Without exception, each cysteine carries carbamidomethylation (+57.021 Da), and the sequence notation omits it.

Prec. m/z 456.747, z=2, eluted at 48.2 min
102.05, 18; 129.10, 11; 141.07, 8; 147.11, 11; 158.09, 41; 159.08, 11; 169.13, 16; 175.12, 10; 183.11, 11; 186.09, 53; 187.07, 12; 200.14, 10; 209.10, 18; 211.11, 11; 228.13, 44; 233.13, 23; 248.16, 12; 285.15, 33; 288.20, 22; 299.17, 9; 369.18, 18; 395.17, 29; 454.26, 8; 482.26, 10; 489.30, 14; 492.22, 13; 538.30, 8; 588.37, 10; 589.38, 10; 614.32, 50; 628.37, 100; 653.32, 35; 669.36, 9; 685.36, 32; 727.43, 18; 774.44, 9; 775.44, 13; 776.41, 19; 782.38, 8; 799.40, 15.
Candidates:
- LNAPNDLR (confidence 0.99)
Modifications: none | Chemical formula: C38H65N13O13 | Monoisotopic mass: 911.4825 Da | Intensity explained: 31% | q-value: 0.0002
Peak labels: 175.12 is y1; 288.20 is y2; 614.32 is y5; 685.36 is y6; 799.40 is y7; 228.13 is b2; 299.17 is b3; 158.09 is y1-NH3; 782.38 is y7-NH3; 211.11 is b2-NH3; 200.14 is a2
Apparently also in the isolation window: NAVPAEALK, 2+, precursor 456.76. Ions: 147.11 is y1; 186.09 is b2; 285.15 is b3; 628.37 is y6; 653.32 is b7; 727.43 is y7

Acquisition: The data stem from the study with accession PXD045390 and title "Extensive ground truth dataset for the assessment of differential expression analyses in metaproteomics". Proteins were subjected to digestion with trypsin. Tandem mass spectra were obtained on Orbitrap Exploris 480 by means of HCD fragmentation.